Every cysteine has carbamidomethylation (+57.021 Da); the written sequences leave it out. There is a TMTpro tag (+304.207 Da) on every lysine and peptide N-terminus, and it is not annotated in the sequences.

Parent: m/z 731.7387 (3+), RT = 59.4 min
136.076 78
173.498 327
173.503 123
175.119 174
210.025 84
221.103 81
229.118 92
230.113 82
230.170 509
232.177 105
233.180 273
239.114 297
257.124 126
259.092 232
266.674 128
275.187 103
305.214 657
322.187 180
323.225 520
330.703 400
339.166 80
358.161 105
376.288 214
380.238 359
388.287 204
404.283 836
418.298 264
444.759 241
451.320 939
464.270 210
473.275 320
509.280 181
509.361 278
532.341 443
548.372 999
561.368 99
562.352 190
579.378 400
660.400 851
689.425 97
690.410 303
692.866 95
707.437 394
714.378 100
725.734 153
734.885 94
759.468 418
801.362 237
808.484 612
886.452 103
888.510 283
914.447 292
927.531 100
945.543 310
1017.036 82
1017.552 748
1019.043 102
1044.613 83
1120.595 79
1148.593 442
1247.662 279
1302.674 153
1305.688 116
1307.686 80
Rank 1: VQQVEEMVHTQQK isolated at M+1
ID confidence: 90%
Modified residues: only the fixed ones
Monoisotopic mass: 2191.1916 Da
Share of listed intensity explained: 61%
Cleavages seen: 12 of 12
Measured neutral mass: 2192.194 Da (M+1 peak)
Explained peaks:
- HT-H2O internal, 221.103
- VE internal, 229.118
- TQ internal, 230.113
- HT internal, 239.114
- QQ internal, 257.124
- EE internal, 259.092
- whole tag, 305.214
- VEE internal, 358.161
- a1, 376.288
- b1, 404.283
- y1, 451.320
- y5-H2O²⁺, 464.270
- y5²⁺, 473.275
- b2, 532.341
- y2-H2O, 561.368
- y2-NH3, 562.352
- y2, 579.378
- b3, 660.400
- y3-H2O, 689.425
- y3-NH3, 690.410
- b9²⁺, 692.866
- y3, 707.437
- parent-NH3³⁺, 725.734
- b4, 759.468
- y4, 808.484
- y12-NH3²⁺, 886.452
- b5, 888.510
- y5-H2O, 927.531
- y5, 945.543
- b6, 1017.552
- y6, 1044.613
- a7, 1120.595
- b7, 1148.593
- b8, 1247.662

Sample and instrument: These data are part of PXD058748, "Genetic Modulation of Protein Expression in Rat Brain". The sample material stems from Rattus norvegicus. The sample was digested using trypsin. The peptide ions were fragmented by HCD; the mass spectrometer was Orbitrap Fusion.